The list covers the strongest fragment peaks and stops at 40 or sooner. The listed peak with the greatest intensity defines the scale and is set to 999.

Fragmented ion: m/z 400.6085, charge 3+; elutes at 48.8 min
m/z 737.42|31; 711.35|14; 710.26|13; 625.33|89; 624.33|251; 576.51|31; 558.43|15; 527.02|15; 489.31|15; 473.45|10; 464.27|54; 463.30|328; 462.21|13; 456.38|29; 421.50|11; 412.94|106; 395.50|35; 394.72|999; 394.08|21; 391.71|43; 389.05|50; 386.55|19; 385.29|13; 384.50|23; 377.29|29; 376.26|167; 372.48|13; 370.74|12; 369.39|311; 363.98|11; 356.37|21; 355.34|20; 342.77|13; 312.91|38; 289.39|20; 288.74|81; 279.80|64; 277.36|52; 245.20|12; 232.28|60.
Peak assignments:
232.28 y2++
288.74 y3++
312.91 b4++
369.39 b5++
376.26 y1
377.29 y1 iso1
394.72 parent-H2O+++
412.94 b6++
456.38 b2
463.30 y2
464.27 y2 iso1
576.51 y3
624.33 b4
625.33 b4 iso1
737.42 b5
Best match: (tmt)-ILPALSK(tmt)
Chance of being right: 95%
Not ruled out: none in contention
Modifications: a TMT 6/10/11-plex tag on the N-terminus and a TMT 6/10/11-plex tag on K7; Chemical formula: C51[13C]8H104N10[15N]2O13; Calculated monoisotopic mass: 1198.8055 Da; Matched intensity: 83%; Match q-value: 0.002; Precursor neutral mass: 1198.804 Da; Stretches of unproven order: I1-L2, P3-A4

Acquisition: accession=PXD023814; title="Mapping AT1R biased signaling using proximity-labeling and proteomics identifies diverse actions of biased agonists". Sample organism: Homo sapiens. Conditions of this sample: material: cells (streptavidin-enriched proximity-labeled proteins); genotype: doxycycline-inducible AT1R-APEX overexpression; extract: biotin-streptavidin enrichment; method: TMT multiplexed labeling, Orbitrap. Protease: trypsin. Precursors were fragmented using CID. Expect fragment mass errors of up to 0.5 m/z.